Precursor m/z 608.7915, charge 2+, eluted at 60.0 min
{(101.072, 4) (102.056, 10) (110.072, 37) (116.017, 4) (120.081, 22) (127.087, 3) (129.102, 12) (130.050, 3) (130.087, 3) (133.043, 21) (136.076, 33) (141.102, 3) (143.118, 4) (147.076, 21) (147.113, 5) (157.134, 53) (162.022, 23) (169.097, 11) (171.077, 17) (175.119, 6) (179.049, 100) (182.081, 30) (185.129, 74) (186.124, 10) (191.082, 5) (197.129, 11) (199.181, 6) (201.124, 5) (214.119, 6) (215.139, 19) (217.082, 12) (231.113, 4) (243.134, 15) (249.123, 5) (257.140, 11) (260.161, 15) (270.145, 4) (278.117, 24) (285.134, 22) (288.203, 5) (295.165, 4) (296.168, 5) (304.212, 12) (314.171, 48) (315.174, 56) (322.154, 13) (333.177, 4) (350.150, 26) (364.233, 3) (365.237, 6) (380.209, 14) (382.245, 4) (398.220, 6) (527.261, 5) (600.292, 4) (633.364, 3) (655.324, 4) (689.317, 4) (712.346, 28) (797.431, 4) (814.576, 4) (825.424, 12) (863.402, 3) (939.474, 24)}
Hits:
1) HFIEQGINVC(cam) | very high
Formula: C53H81N15O16S
Precursor error: -1.8 ppm
Matched intensity: 36%
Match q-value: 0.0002
Protein match: Aspartate aminotransferase, mitochondrial (GOT2, P00505)
Neutral mass: 1215.568 Da
Peptide ends: one end was not made by the enzyme
Stretches of unproven order: H1-F2
Peak labels:
101.072	imm. Q
102.056	imm. E
110.072	imm. H
120.081	imm. F
133.043	imm. C(cam)
179.049	y1
257.140	a2
278.117	y2
285.134	b2
380.209	b3-H2O
398.220	b3
527.261	b4
655.324	b5
712.346	b6
797.431	a7
825.424	b7
939.474	b8

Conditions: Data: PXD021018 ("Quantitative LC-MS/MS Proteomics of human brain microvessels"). The sample under study is from Homo sapiens. Conditions of this sample: material: brain microvessels; extract: tryptic peptides (FASP). Enzyme used for proteolysis: trypsin. Recorded with HCD fragmentation (instrument: Q Exactive HF).